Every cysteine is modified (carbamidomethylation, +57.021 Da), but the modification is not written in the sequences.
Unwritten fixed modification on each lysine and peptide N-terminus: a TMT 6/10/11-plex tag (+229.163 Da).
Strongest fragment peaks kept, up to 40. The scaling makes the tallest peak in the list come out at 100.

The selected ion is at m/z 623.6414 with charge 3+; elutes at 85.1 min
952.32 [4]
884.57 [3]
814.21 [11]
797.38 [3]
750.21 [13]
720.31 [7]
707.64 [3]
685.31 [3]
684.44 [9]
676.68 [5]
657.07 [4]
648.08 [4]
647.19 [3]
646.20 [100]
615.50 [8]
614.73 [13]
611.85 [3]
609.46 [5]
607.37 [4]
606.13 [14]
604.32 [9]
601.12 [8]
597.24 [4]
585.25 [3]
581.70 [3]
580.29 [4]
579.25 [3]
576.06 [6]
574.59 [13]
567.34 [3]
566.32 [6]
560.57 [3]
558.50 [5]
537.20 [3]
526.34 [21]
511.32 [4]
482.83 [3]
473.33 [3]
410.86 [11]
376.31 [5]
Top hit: EPVEIPRPFGFQS(ph)G
Confidence: firm
Elemental formula: C80[13C]4H127N19[15N]O26P; Calculated mass: 1867.9073 Da; Protein: Testis-specific Y-encoded-like protein 1 (TSPYL1, Q9H0U9); Taxon: Homo sapiens; Order taken from the database: E1-E4, P6-P8, G10-F11, S13-G14
Annotation: 574.59 b(8)++ | 648.08 b(9)++ | 684.44 b(4) | 685.31 b(4) iso1 | 750.21 b(11)++ | 797.38 b(5) | 814.21 b(12)++

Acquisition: The sample under study is from Homo sapiens. Experimental condition: strain: HEK293T; material: cells; extract: phosphopeptide enrichment (Fe-NTA); fraction: 6. The digesting enzyme was trypsin. MS/MS on Orbitrap Fusion Lumos, fragmentation by CID. Fragment m/z values are accurate only to about 0.5.